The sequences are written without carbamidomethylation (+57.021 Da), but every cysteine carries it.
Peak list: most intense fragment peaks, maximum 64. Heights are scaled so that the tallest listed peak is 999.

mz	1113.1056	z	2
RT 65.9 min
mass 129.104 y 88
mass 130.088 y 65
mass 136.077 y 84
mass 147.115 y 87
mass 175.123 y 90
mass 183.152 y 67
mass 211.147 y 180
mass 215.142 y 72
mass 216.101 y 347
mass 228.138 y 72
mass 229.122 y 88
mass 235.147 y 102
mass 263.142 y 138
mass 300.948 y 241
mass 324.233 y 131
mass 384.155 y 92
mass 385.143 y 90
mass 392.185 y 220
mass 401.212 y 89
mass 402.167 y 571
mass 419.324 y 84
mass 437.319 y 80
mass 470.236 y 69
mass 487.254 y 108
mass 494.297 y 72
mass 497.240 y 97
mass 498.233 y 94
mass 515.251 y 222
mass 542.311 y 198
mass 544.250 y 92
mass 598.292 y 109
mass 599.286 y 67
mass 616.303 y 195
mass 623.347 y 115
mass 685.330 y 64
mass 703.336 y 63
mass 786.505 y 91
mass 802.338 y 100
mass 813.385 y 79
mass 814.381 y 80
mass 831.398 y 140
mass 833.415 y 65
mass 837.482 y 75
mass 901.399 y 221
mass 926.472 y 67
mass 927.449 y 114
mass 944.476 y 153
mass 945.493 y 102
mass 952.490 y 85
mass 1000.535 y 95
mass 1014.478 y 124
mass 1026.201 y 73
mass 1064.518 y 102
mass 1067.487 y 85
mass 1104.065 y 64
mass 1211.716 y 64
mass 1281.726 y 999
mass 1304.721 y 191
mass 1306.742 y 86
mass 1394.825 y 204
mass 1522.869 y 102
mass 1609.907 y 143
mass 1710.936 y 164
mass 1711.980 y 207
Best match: NTADITSQLPALYTIEYLAK [99%]
Mods: none | Formula: C101H161N23O33 | Precursor error: +15.2 ppm | Matched intensity: 62% | Bonds covered: 12 of 19 | Neutral mass: 2224.197 Da
Explained peaks:
- y1-H2O, 129.104
- y1-NH3, 130.088
- immonium Y, 136.077
- y1, 147.115
- int. LP-CO, 183.152
- int. LP, 211.147
- int. IT, 215.142
- b2, 216.101
- int. DI, 229.122
- b4-H2O, 384.155
- b4-NH3, 385.143
- b4, 402.167
- a5, 487.254
- y4, 494.297
- b5-H2O, 497.240
- b5-NH3, 498.233
- b5, 515.251
- b6-H2O, 598.292
- b6, 616.303
- y5, 623.347
- b7-H2O, 685.330
- b7, 703.336
- b8-H2O, 813.385
- b8-H2O 13C, 814.381
- b8, 831.398
- y7, 837.482
- b9-H2O, 926.472
- b9-NH3, 927.449
- b9, 944.476
- y8, 1000.535
- y11, 1281.726
- y12, 1394.825
- y13, 1522.869
- y14, 1609.907
- y15, 1710.936

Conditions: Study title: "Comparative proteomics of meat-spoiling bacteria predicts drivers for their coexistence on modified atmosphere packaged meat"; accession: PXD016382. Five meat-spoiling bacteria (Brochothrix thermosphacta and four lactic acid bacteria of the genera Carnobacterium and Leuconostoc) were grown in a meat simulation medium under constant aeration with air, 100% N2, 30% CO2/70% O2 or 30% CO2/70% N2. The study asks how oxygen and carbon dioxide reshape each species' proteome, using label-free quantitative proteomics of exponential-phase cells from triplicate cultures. Experimental condition: material: bacterial cells; medium: meat simulation medium; time: exponential growth phase. Proteolytic enzyme: trypsin. Note that the data were acquired on Q Exactive HF-X with HCD fragmentation.